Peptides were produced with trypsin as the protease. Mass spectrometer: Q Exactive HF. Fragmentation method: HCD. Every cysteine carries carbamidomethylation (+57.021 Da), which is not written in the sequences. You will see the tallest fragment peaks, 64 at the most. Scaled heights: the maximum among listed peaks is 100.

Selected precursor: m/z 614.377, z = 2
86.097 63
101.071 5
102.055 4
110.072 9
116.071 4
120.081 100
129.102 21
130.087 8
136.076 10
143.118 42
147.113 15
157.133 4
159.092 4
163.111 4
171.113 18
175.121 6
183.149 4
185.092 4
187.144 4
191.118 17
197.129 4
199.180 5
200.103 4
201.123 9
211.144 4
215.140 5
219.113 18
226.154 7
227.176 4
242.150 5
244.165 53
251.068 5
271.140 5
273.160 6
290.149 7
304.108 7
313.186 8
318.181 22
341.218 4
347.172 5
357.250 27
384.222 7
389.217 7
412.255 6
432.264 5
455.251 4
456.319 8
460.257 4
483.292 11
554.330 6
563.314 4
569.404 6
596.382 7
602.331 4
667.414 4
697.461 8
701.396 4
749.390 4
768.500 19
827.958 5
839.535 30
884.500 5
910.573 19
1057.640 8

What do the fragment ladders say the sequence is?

From precursor m/z 614.377 and charge 2+, the neutral mass comes to 1226.739 Da.

y-ion series, C-terminus onward, starting at 19.018 (water plus a proton):
y1 147.113: +128.095 = K
y2 244.165: +97.052 = P
y3 357.250: +113.085 = L/I
y4 456.319: +99.069 = V
y5 569.404: +113.085 = L/I
y6 697.461: +128.057 = Q
y7 768.500: +71.039 = A
y8 839.535: +71.035 = A
y9 910.573: +71.038 = A
y10 1057.640: +147.067 = F
The last y ion falls 170.11 short of MH+, which corresponds to a gap that could be A + V, or G + L/I

We read the b series from the N-terminus, starting from a proton (1.007):
b2 171.113: +170.106 = a gap that could be A + V, or G + L/I
b3 318.181: +147.068 = F
b4 389.217: +71.036 = A
b5 460.257: +71.040 = A

Combined: [gap 170.106]FAAAQLVLPK. These steps give only the mass of each gap. Each L may be isoleucine.

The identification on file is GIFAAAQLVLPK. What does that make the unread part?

GI weighs 170.106, for the gap of 170.106.
Calculated mass 1226.739 Da; observed 1226.739 Da.

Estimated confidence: firm
Fragment assignments: y1 +K (147.113), y2 +P (244.165), y3 +L (357.250), y4 +V (456.319), y5 +L (569.404), y6 +Q (697.461), y7 +A (768.500), y8 +A (839.535), y9 +A (910.573), y10 +F (1057.640), b2 +GI (171.113), b3 +F (318.181), b4 +A (389.217), b5 +A (460.257), y1-H2O (129.102), y1-NH3 (130.087), y2-H2O (226.154), a2 (143.118), a5 (432.264), int. LP-CO (183.149), int. FA-CO (191.118), int. AQ (200.103), int. LP (211.144), int. FA (219.113), int. QL (242.150), int. AAQ (271.140), int. FAA (290.149), int. AQL (313.186), int. QLV (341.218), int. AAQL (384.222), int. AQLV (412.255), immonium L/I (86.097), immonium Q (101.071), immonium F (120.081)